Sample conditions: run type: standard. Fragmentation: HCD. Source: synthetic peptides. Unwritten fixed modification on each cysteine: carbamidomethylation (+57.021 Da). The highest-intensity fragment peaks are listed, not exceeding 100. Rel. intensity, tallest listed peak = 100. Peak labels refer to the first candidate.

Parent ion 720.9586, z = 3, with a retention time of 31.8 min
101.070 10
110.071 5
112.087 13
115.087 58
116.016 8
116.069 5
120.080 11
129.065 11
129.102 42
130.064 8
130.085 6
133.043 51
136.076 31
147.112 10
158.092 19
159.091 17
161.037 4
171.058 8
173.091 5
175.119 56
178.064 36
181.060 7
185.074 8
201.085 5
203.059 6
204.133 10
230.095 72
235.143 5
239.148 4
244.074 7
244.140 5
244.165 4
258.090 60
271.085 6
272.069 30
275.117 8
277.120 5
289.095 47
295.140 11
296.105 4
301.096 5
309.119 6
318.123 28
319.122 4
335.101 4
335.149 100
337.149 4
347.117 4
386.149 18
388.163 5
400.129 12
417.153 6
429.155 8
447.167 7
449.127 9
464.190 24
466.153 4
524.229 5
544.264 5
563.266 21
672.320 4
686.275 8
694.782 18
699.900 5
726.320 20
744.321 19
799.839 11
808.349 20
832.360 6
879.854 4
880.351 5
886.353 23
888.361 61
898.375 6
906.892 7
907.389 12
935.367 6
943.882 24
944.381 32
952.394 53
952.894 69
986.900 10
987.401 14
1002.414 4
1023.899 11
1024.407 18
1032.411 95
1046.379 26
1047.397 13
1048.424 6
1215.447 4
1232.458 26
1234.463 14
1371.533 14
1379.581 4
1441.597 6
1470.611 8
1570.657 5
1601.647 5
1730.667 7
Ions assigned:
175.119 y1
335.149 y2
464.190 y3
563.266 y4
726.320 y5
886.353 y6
1046.379 y7
1232.458 y8
694.782 y9^2
744.321 y10^2
808.349 y11^2
888.361 y12^2
952.394 y13^2
1032.411 y14^2
258.090 b2
386.149 b3
158.092 y1-NH3
318.123 y2-NH3
447.167 y3-NH3
1215.447 y8-NH3
1371.533 y9-NH3
686.275 y9-NH3^2
1470.611 y10-NH3
799.839 y11-NH3^2
879.854 y12-NH3^2
943.882 y13-NH3^2
1023.899 y14-NH3^2
230.095 a2
289.095 internal CQ
319.122 internal WC-CO
347.117 internal WC
388.163 internal CQV
417.153 internal QCQ
449.127 internal CQC
544.264 internal CQVR
101.070 immonium Q
112.087 immonium R-NH3
133.043 immonium C(cam)
136.076 immonium Y
159.091 immonium W
880.351 y12-NH3^2 iso1
944.381 y13-NH3^2 iso1
952.894 y13^2 iso1
1024.407 y14-NH3^2 iso1
Sequence: PCQCQVRWCCYVECR (firm, 99%)
Modified residues: only the fixed ones; Mass error: -1.9 ppm; Matched intensity: 69%; Neutral mass: 2159.854 Da